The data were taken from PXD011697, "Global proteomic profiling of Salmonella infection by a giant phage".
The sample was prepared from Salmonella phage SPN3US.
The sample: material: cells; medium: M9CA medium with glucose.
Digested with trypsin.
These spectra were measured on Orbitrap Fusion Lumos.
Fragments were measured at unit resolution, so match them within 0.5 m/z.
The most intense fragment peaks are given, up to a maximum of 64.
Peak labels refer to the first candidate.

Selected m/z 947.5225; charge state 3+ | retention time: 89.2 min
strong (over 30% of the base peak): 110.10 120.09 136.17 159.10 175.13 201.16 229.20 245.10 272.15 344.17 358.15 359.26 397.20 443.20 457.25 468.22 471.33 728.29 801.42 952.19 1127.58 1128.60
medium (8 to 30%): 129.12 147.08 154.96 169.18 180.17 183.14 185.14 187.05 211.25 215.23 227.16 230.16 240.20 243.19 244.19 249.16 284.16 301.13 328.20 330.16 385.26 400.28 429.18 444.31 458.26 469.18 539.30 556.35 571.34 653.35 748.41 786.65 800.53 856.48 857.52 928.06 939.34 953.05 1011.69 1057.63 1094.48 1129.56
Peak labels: imm. H = 110.10, imm. F = 120.09, y1 = 175.13, a2 = 201.16, b2 = 229.20, a3 = 330.16, b3 = 358.15, b4 = 457.25, b5 = 556.35, y7 = 856.48, y10 = 1127.58
Match: IDEVVVFHPLGEQHIASIAQIQLQR - strong
Modified residues: none | Elemental formula: C128H206N36O37 | Theoretical neutral mass: 2839.5345 Da | Matched intensity: 23% | Cleavages seen: 7 of 24 | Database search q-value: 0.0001 | Precursor neutral mass: 2839.546 Da | Order taken from the database: I1-D2, V6-I15, A16-I18, A19-Q24